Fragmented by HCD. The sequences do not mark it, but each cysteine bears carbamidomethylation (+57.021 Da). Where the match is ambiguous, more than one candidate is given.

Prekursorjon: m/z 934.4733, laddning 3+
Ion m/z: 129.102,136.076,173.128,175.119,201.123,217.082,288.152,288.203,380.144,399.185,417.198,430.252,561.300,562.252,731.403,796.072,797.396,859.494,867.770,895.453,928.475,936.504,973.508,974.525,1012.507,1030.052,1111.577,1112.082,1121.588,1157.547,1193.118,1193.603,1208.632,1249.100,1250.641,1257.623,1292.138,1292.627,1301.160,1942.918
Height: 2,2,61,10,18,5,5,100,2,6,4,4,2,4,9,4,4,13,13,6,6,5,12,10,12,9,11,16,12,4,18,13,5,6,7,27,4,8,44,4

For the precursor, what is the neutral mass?
With 1.00728 as the proton mass, (m/z − 1.00728) × 3 = 2800.398 Da.

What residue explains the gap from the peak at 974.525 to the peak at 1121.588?
The match is phenylalanine (F): gap 147.063, residue mass 147.068.

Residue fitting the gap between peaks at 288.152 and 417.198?
Peak-to-peak difference 129.046; matches glutamate (E), residue mass 129.043.

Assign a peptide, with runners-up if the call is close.
TVSEYYLRPVSQQEFDKNTLDLR (prob. 0.99)

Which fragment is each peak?
136.076 (imm. Y); 173.128 (a2+); 175.119 (y1+); 201.123 (b2+); 217.082 (int(SE)); 288.152 (b3+); 288.203 (y2+); 380.144 (int(SEY)); 399.185 (b4-H2O+); 417.198 (b4+); 430.252 (y7++); 561.300 (y9++); 562.252 (b5-H2O+); 731.403 (y6+); 797.396 (y13++); 859.494 (y7+); 867.770 (y21+++); 895.453 (y15++); 928.475 (precursor-H2O+++); 973.508 (y16++); 974.525 (y8+); 1012.507 (b8+); 1030.052 (y17++); 1111.577 (y18++); 1112.082 (y18++ isotope); 1121.588 (y9+); 1193.118 (y19++); 1208.632 (b10+); 1249.100 (b21-NH3++); 1250.641 (y10+); 1257.623 (b21++); 1292.138 (y21-H2O++); 1292.627 (y21-NH3++); 1301.160 (y21++); 1942.918 (b16+)